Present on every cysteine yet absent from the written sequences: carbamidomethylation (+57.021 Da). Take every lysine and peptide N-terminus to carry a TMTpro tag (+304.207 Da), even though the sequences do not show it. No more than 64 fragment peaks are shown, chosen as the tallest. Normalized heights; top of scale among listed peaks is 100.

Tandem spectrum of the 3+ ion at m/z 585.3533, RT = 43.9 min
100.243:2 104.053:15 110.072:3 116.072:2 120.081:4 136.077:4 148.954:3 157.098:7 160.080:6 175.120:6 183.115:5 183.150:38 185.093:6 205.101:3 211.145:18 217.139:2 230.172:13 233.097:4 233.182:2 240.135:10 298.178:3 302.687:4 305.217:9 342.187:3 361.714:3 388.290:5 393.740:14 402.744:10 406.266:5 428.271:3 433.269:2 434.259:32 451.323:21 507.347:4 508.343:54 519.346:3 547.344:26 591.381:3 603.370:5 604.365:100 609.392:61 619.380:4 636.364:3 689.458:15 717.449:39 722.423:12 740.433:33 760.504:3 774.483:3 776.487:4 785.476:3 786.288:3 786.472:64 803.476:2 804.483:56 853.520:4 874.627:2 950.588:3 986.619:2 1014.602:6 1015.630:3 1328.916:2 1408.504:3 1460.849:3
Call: ELGISPIMTGK
Reliability: 99%
Alternative assignments: n/a
Chemical formula: C66[13C]14H138N14[15N]4O22S | Error: +4.3 ppm | Matched intensity: 80% | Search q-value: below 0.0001 | Source protein: [F-actin]-monooxygenase MICAL3 (Mical3, Q8CJ19) | Residues: 589-599 | Measured neutral mass: 1753.038 Da | Residues whose order the peaks leave open: none
Ion assignments:
b3: 604.37
b5-H2O: 786.47
y3: 609.39
b5: 804.48
y2: 508.34
b4: 717.45
internal PI-CO: 183.15
y4: 740.43
b1: 434.26
b2: 547.34
y1: 451.32
internal PI: 211.15
immonium M: 104.05
a4: 689.46
y4-H2O: 722.42
whole tag: 305.22
internal SP-CO: 157.10
internal SP: 185.09
a1: 406.27
a5: 776.49
y5: 853.52
internal MT: 233.10
a2: 519.35
y4-H2O++: 361.71
internal MT-CO: 205.10
internal PIM: 342.19
y3-H2O: 591.38
internal ISP: 298.18

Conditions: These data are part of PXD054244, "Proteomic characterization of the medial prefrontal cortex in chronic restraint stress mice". Source species: Mus musculus. Sample details: material: medial prefrontal cortex. Peptides were produced with trypsin as the protease. MS instrument: Orbitrap Fusion Lumos.